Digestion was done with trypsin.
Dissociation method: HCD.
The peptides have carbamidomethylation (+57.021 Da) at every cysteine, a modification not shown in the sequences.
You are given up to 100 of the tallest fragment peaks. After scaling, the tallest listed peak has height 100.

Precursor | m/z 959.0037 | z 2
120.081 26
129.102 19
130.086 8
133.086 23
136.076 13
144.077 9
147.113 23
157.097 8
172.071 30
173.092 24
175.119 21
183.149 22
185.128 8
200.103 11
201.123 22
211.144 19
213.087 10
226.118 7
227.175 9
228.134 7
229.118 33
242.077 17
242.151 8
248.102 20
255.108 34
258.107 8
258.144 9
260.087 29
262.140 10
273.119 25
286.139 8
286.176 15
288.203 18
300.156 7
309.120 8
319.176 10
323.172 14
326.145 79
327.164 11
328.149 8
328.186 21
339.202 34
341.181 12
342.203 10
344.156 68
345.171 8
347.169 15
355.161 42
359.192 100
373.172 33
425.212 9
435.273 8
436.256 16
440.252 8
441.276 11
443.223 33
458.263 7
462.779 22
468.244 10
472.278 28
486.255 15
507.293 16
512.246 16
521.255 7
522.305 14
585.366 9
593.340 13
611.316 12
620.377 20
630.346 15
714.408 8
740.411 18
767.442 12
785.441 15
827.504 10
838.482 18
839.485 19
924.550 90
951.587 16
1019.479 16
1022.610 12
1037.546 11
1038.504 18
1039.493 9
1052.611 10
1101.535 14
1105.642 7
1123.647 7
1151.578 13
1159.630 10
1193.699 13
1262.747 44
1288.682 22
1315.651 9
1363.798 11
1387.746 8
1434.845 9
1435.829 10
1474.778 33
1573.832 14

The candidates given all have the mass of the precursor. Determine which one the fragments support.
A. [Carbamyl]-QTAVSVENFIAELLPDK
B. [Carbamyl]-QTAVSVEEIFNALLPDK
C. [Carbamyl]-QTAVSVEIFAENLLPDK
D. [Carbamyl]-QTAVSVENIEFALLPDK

It's A: [Carbamyl]-QTAVSVENFIAELLPDK. b and y ion matches: 17 for A, 14 for B, 14 for C and 14 for D.

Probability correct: 0.90
Peak identities: y1 147.11, y2 262.14, y3 359.19, y4 472.28, y5 585.37, y6 714.41, y7 785.44, y10 1159.63, y11 1288.68, y12 1387.75, y13 1474.78, y14 1573.83, b1 172.07, b2 273.12, b3 344.16, b4 443.22, b9 1019.48, y1-H2O 129.10, y1-NH3 130.09, y3-H2O 341.18, b2-H2O 255.11, b3-H2O 326.15, b4-H2O 425.21, b5-H2O 512.25, b6-H2O 611.32, a1 144.08, internal-AVS 258.14, internal-VSV 286.18, immonium F 120.08